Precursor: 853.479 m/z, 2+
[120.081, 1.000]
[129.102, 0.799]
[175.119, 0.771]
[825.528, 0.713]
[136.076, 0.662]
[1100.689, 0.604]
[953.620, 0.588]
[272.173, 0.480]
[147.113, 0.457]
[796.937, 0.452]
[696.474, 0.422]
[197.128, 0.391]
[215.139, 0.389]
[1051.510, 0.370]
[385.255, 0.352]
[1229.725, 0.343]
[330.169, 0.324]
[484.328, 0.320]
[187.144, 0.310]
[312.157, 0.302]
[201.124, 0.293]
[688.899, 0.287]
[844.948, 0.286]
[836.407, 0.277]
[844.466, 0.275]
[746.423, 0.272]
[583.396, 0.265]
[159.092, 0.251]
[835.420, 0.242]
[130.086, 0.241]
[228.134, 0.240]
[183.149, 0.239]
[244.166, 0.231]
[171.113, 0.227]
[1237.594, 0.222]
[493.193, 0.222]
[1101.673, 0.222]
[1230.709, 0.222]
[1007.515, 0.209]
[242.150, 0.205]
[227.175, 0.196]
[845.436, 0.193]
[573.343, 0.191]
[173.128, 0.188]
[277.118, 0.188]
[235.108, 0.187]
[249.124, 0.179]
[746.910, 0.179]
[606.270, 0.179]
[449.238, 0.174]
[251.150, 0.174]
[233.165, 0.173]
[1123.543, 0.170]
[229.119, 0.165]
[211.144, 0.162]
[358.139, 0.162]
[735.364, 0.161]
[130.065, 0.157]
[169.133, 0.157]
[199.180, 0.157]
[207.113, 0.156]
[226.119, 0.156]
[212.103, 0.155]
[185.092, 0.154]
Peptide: ITDFEFKELVVLPR
Confidence in the match: firm, 99%
Runners-up: -
Elemental formula: C81H128N18O22; Calculated monoisotopic mass: 1704.9451 Da; Bonds covered: 13 of 13; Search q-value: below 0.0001; Protein: MOB kinase activator 2 (Mob2, Q8VI63); Protein positions: 35-48; Protein's organism: Mus musculus; Residues the ladder does not order: none
Ion assignments:
m/z 175.119: y1
m/z 272.173: y2
m/z 385.255: y3
m/z 484.328: y4
m/z 583.396: y5
m/z 696.474: y6
m/z 825.528: y7
m/z 953.620: y8
m/z 1100.689: y9
m/z 1229.725: y10
m/z 688.899: y11(2+)
m/z 746.423: y12(2+)
m/z 796.937: y13(2+)
m/z 215.139: b2
m/z 330.169: b3
m/z 606.270: b5
m/z 197.128: b2-18
m/z 312.157: b3-18
m/z 187.144: a2
m/z 844.466: prec-18(2+)
m/z 183.149: LP-28 internal
m/z 211.144: LP internal
m/z 249.124: FE-28 internal
m/z 277.118: FE internal
m/z 493.193: TDFE internal
m/z 120.081: imm F

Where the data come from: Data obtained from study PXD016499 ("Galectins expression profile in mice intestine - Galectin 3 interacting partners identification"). The sample derives from Mus musculus. Conditions of this sample: strain: C57BL/6; material: jejunum enterocytes. Digest: trypsin. MS2 fragmentation method: HCD.